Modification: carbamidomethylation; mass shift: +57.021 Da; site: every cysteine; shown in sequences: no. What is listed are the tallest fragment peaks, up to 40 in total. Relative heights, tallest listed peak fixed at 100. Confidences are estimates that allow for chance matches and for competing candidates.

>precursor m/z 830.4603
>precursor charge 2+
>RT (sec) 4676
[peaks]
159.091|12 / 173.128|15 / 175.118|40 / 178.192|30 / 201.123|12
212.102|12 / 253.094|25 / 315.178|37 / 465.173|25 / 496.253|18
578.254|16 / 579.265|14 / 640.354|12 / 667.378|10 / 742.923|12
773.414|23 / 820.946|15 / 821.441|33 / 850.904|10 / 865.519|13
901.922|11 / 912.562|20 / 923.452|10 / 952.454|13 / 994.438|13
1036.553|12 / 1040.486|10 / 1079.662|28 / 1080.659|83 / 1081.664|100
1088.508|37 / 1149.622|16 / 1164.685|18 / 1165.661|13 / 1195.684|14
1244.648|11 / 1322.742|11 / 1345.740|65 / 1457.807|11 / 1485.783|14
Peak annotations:
175.118,y1
496.253,y4
923.452,y8
1036.553,y9
1149.622,y10
1345.740,y12
315.178,b3
865.519,b8
1164.685,b11
1322.742,b13
1485.783,b14
742.923,y13-17^2
1457.807,a14
821.441,prec-18^2
Best match: SARPVLLQVAESAYR
Probability correct: 99%
Modifications: none
Elemental formula: C73H122N22O22
Calculated monoisotopic mass: 1658.9104 Da
Mass error: -2.6 ppm
Backbone bonds with an ion: 8 of 14
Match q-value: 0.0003
Organism: Homo sapiens
Measured neutral mass: 1658.906 Da

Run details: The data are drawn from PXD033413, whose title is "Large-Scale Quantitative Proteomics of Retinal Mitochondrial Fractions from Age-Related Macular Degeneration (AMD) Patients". Sample source (organism): Homo sapiens. Sample conditions: material: retinal pigment epithelium, organelle-enriched fraction; clinical group: no AMD (Minnesota Grading System stage 1). For digestion, trypsin was used. The instrument was Orbitrap Fusion Lumos.